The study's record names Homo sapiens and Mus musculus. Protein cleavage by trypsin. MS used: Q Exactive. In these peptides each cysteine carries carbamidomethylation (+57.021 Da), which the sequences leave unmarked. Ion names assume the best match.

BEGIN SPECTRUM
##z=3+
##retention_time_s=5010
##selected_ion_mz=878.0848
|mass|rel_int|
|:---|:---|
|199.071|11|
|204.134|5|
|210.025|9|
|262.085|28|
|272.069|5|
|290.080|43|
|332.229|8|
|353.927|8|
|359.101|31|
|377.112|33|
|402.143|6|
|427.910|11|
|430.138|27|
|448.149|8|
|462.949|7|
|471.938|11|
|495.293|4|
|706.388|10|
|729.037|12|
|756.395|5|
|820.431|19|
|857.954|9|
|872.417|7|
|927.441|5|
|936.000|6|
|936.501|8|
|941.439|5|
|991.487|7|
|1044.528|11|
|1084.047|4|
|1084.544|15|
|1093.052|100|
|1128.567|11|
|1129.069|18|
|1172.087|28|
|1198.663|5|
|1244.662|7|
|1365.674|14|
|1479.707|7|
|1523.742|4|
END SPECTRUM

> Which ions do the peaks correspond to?
204.134 -> y2, 332.229 -> y3, 495.293 -> y4, 706.388 -> y6, 820.431 -> y7, 1244.662 -> y11, 857.954 -> y14^2, 936.000 -> y16^2, 1044.528 -> y18^2, 1093.052 -> y19^2, 1128.567 -> y20^2, 1172.087 -> y21^2, 290.080 -> b2, 377.112 -> b3, 448.149 -> b4, 756.395 -> y13-17^2, 1084.047 -> y19-18^2, 1084.544 -> y19-17^2, 272.069 -> b2-18, 359.101 -> b3-18, 430.138 -> b4-18, 262.085 -> a2, 872.417 -> prec-17^3, 936.501 -> y16^2 isotope, 1129.069 -> y20^2 isotope

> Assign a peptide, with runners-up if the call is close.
{"CESAPGCGVWQRPVIDNPNYKGK": 0.99}